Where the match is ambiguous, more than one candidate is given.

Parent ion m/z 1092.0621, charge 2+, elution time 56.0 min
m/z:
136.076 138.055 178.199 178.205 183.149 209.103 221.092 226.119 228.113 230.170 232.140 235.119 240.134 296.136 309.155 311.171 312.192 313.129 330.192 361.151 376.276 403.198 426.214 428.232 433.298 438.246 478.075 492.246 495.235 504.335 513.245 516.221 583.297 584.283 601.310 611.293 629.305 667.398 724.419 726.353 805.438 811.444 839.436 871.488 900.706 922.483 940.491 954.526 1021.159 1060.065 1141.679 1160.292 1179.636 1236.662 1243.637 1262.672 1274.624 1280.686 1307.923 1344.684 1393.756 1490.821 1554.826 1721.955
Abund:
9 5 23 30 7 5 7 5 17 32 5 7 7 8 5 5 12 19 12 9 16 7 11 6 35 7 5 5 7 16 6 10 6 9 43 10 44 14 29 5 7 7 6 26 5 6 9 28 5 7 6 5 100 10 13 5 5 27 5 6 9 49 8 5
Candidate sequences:
1. YGLSAHPITPQM[Oxidation]FGYAGK[TMT6plex] (95%)
Mods: oxidation on M12 and a TMT 6/10/11-plex tag on K18 | Matched intensity: 67% | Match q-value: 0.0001 | Protein match: Sterol carrier protein 2 (Scp2, P32020) | Species: Mus musculus | Measured neutral mass: 2182.110 Da
Peak annotations:
mz,ion
376.28,y(1)
433.30,y(2)
504.34,y(3)
667.40,y(4)
724.42,y(5)
871.49,y(6)
1243.64,y(9)
1344.68,y(10)
1554.83,y(12)
221.09,b(2)
492.25,b(5)
629.31,b(6)
726.35,b(7)
839.44,b(8)
940.49,b(9)
954.53,y(7)-CH4SO
1179.64,y(9)-CH4SO
1280.69,y(10)-CH4SO
1490.82,y(12)-CH4SO
403.20,b(4)-H2O
611.29,b(6)-H2O
922.48,b(9)-H2O
601.31,a(6)
811.44,a(8)
1060.07,prec-CH4SO++
296.14,int(SAH)
312.19,int(PIT)
136.08,Imm-Y
230.17,intact tag

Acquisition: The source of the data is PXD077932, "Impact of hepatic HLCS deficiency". Biological source: Mus musculus. Enzyme: trypsin. The fragmentation method was HCD, and the measurements were made on Orbitrap Fusion Lumos.